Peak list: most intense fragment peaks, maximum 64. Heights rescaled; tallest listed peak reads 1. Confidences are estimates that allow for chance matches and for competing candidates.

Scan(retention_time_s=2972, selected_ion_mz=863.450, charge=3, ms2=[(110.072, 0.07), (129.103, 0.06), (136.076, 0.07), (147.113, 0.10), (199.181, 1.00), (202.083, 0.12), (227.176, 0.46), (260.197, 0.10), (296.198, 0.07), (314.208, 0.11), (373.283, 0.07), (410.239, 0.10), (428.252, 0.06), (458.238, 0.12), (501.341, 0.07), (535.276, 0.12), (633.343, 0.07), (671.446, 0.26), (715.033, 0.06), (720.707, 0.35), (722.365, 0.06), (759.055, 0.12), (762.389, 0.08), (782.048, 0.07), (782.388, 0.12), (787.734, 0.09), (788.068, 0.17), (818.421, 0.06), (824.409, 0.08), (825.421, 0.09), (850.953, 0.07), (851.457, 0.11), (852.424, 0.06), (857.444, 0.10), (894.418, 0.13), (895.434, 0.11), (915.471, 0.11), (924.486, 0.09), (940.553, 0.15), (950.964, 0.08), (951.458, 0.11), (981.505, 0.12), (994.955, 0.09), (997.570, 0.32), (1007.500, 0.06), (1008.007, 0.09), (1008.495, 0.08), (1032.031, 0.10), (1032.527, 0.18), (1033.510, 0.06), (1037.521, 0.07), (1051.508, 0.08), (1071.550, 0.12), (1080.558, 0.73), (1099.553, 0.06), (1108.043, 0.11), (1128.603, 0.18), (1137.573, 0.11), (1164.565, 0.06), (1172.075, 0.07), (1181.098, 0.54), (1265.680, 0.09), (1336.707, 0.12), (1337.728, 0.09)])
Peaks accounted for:
110.072,Imm-H
129.103,y1-18
147.113,y1
199.181,a2
202.083,int SN
227.176,b2
260.197,y2
296.198,b3-18
314.208,b3
373.283,y3
410.239,b4-18
428.252,b4
501.341,y4
633.343,y12(2+)
671.446,y6
787.734,y22(3+)
788.068,y22(3+) iso1
824.409,b15(2+)
850.953,y16(2+)
851.457,y16(2+) iso1
857.444,p-17(3+)
924.486,y17(2+)
940.553,y9
981.505,y18(2+)
997.570,y10
1032.031,y19(2+)
1032.527,y19(2+) iso1
1071.550,y20-18(2+)
1080.558,y20(2+)
1108.043,b21(2+)
1128.603,y11
1137.573,y21(2+)
1181.098,y22(2+)
1265.680,y12
1336.707,y13
Hits:
  LISNPTNFNHIAHMGPGDGIQILK via the M+1 peak (90%)
Calculated monoisotopic mass: 2586.3377 Da | Bond coverage: 17 of 23 | Protein match: Serine/threonine-protein kinase MRCK alpha (CDC42BPA, Q5VT25) | Position in protein: 1570-1593

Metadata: The sample comes from Homo sapiens. Protein digestion was performed with trypsin. Precursor fragmentation: HCD.